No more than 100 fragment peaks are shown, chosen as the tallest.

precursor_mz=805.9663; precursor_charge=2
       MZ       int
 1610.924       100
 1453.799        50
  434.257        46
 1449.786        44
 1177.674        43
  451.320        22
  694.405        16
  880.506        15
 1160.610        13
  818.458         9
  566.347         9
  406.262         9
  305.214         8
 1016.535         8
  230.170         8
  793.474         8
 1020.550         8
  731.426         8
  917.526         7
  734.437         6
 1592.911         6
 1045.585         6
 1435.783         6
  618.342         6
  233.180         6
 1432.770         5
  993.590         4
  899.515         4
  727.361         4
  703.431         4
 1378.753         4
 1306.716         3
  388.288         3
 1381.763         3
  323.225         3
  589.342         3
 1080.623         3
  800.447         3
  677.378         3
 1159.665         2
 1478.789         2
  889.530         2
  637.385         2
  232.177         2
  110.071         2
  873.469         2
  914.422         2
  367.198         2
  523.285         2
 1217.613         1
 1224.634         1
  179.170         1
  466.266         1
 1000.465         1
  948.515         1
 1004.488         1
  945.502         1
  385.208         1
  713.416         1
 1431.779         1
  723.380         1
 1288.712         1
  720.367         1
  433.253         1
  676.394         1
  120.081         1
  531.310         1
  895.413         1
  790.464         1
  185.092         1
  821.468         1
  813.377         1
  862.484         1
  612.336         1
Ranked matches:
- (tmtpro)-EPSLSVQDK(tmtpro): firm
PTMs: a TMTpro tag on the N-terminus and a TMTpro tag on K9 | Calculated mass: 1609.9172 Da | Error: +0.5 ppm | Explained intensity: 64% | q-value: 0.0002 | Measured neutral mass: 1609.918 Da | Stretches of unproven order: none
Annotation: y1 +K(tmtpro) = 451.320, y2 +D = 566.347, y3 +Q = 694.405, y4 +V = 793.474, y5 +S = 880.506, y6 +L = 993.590, y7 +S = 1080.623, y8 +P = 1177.674, y8^2+ = 589.342, b1 +(tmtpro)-E = 434.257, b2 +P = 531.310, b3 +S = 618.342, b4 +L = 731.426, b5 +S = 818.458, b6 +V = 917.526, b7 +Q = 1045.585, b8 +D = 1160.610, y3-H2O = 676.394, y3-NH3 = 677.378, y8-H2O = 1159.665, b4-H2O = 713.416, b5-H2O = 800.447, b6-H2O = 899.515, a1 = 406.262, a4 = 703.431, a5 = 790.464, a6 = 889.530, precursor = 1610.924, int PS = 185.092, int PSLS = 385.208, int PSLSVQ = 612.336, whole tag = 305.214

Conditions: Biological source: Rattus norvegicus. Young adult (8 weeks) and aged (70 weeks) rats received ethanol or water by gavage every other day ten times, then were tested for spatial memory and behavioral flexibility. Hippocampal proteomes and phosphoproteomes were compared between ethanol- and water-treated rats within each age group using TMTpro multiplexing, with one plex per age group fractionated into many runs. Recorded for this sample: material: hippocampus; time: aged (70 weeks old at start); tmt mix: ethanol gavage and water gavage rats; fraction: 21. Digestion protease: trypsin. These spectra were measured on Q Exactive HF.